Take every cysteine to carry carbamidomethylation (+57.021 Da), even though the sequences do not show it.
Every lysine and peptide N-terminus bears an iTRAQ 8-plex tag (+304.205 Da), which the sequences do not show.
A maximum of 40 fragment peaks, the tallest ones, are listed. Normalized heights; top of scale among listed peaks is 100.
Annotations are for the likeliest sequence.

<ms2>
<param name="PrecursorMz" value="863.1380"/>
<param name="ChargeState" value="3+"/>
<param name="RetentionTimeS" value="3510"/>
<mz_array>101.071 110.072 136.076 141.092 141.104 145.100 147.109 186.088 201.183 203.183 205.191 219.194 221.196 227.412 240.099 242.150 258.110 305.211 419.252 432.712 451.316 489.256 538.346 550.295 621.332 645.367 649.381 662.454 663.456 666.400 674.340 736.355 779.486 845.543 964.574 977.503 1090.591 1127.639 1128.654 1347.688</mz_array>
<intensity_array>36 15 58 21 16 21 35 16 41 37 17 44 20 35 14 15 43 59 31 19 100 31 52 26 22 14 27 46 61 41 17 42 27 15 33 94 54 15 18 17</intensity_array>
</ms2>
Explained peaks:
  451.316 y1
  538.346 y2
  666.400 y3
  779.486 y4
  964.574 y6
  1127.639 y7
  419.252 b1
  550.295 b2
  621.332 b3
  736.355 b4
  977.503 b6
  1090.591 b7
  1347.688 b9
  649.381 y3-NH3
  186.088 internal GQ
  240.099 internal QE-H2O
  242.150 internal QI
  258.110 internal QE
  101.071 immonium Q
  136.076 immonium Y
  305.211 cleaved tag
ID: NMADQIIQEIYGQIQSK (firm, 99%)
Modified residues: only the fixed ones
Formula: C99[13C]14H187N29[15N]2O35S
Intensity explained: 61%
From protein: Transketolase (TKT, A0A8C2SJN3)
Protein's organism: Capra hircus
Precursor neutral mass: 2586.392 Da
Stretches of unproven order: Q5-I6, Q8-E9, G12-Q13

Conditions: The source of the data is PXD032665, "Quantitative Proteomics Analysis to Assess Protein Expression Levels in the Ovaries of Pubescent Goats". Taxon: Capra hircus. Recorded for this sample: strain: Anhui white goat; material: ovary; itraq mix: prepubertal and pubertal ovaries. The enzyme used for digestion was trypsin. The instrument in this experiment was Q Exactive HF.